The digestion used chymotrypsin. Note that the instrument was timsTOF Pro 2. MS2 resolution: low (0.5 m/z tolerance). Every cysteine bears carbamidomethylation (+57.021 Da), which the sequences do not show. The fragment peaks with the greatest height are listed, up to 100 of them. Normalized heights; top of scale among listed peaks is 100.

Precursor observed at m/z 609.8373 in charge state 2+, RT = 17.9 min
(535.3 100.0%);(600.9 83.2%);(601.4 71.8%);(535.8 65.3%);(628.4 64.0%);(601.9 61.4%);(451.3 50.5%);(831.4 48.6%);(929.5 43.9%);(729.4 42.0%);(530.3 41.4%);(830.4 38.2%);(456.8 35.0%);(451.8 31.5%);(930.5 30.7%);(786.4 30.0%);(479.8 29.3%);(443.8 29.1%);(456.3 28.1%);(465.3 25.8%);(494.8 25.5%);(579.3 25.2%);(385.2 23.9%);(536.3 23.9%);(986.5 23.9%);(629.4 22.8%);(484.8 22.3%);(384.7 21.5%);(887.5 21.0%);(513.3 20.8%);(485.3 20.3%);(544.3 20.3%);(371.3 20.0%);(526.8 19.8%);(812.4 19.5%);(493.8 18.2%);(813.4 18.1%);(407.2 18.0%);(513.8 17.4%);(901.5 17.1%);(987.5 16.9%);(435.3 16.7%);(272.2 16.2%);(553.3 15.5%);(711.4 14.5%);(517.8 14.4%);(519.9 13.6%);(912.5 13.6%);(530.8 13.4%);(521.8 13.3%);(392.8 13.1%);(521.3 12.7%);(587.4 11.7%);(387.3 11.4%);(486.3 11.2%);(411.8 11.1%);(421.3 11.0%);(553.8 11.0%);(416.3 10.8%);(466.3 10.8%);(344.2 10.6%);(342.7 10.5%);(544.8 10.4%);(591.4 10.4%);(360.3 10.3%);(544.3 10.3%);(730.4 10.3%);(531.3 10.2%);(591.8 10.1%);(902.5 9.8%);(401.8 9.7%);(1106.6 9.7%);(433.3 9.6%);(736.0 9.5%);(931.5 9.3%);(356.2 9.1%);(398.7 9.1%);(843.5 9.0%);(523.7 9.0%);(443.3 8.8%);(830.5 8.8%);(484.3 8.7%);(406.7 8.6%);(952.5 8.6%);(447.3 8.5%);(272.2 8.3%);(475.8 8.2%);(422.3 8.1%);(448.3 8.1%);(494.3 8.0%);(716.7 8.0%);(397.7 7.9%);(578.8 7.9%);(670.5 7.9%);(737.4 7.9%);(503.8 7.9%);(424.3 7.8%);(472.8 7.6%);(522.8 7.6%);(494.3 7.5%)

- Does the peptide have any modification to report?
  No, none to report.

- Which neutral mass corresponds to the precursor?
  First m/z − 1.00728, then × 2: 1217.660 Da.

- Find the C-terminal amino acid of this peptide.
  Residue: leucine or isoleucine (L/I).

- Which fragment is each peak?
  y6 (591.4), b2 (272.2), b3 (385.2), b4 (513.3), b5 (628.4), b6 (729.4), b7 (830.4), b8 (929.5), b9 (986.5), y4-H2O (371.3), b6-H2O (711.4), b7-H2O (812.4), b8-NH3 (912.5), a4 (485.3), precursor-H2O(2+) (600.9), b5 isotope (629.4), b6 isotope (730.4), b8 isotope (930.5), b9 isotope (987.5)

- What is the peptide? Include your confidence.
  RDIKDTTVGTL
P(correct): 99%